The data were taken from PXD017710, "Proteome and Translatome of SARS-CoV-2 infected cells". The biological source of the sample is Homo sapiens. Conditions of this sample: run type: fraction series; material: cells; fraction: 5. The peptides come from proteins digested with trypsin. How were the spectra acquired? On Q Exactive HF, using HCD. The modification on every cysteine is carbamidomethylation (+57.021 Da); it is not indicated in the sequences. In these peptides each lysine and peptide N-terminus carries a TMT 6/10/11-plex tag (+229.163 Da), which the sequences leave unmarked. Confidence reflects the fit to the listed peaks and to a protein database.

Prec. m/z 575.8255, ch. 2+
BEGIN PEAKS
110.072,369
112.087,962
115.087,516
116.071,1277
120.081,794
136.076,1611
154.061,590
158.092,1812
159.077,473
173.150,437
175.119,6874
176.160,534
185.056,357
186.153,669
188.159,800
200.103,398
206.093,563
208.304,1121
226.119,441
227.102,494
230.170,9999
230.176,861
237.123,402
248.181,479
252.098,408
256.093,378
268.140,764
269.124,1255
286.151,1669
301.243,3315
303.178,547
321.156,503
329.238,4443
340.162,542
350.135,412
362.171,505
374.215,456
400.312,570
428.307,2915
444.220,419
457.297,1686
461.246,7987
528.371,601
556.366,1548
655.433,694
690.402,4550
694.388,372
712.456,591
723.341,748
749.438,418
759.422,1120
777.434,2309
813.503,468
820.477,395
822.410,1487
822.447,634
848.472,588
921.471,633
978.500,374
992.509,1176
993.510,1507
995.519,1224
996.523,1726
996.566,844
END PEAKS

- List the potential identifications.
  VVFDSAQR, 0.99

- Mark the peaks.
  175.119 -> y1; 303.178 -> y2; 374.215 -> y3; 461.246 -> y4; 723.341 -> y6; 362.171 -> y6^2; 822.410 -> y7; 329.238 -> b1; 428.307 -> b2; 690.402 -> b4; 777.434 -> b5; 848.472 -> b6; 158.092 -> y1-17; 286.151 -> y2-17; 444.220 -> y4-17; 759.422 -> b5-18; 301.243 -> a1; 400.312 -> a2; 749.438 -> a5; 820.477 -> a6; 159.077 -> internal SA; 200.103 -> internal AQ; 350.135 -> internal FDS; 112.087 -> immonium R-17; 120.081 -> immonium F; 230.170 -> whole tag
Further peaks fit a co-eluting peptide: VQVVGTYR (2+), giving 457.297 -> b2; 556.366 -> b3; 655.433 -> b4; 694.388 -> y6; 712.456 -> b5; 813.503 -> b6; 822.447 -> y7